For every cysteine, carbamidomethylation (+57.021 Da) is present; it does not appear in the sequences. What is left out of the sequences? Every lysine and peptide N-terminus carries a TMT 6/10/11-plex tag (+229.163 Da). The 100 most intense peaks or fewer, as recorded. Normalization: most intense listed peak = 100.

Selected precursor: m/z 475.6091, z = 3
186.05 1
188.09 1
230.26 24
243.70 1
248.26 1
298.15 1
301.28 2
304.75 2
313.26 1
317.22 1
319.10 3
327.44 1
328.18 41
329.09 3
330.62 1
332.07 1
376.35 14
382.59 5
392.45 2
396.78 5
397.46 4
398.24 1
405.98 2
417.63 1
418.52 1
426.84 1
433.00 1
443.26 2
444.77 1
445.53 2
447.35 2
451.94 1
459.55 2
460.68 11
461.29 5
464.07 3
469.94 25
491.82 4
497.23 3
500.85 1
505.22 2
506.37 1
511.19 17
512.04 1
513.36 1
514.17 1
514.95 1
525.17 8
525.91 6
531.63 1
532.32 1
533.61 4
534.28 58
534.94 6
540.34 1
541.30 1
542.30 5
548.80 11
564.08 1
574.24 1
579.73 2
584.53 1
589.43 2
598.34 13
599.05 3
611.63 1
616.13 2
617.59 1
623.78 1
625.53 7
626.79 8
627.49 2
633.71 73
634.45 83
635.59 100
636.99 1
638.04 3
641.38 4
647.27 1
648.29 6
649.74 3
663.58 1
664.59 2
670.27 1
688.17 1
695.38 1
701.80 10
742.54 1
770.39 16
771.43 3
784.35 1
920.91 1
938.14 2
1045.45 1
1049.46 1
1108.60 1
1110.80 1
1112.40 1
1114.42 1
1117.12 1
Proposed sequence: VNVVEQEK, carrying a sodium ion in place of a proton (+21.982 Da) at an undetermined site (high)
Ions assigned: 376.35 -> y1, 505.22 -> y2, 633.71 -> y3, 491.82 -> y6(2+), 548.80 -> y7(2+), 542.30 -> b3, 641.38 -> b4, 396.78 -> b5(2+), 460.68 -> b6(2+), 301.28 -> a1, 469.94 -> precursor-H2O(3+), 506.37 -> y2 13C

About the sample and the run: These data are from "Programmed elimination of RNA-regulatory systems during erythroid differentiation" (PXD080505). Organisms in this study: Homo sapiens and Mus musculus. Digested with trypsin. Fragmentation was carried out by CID. Fragment m/z values are accurate only to about 0.5.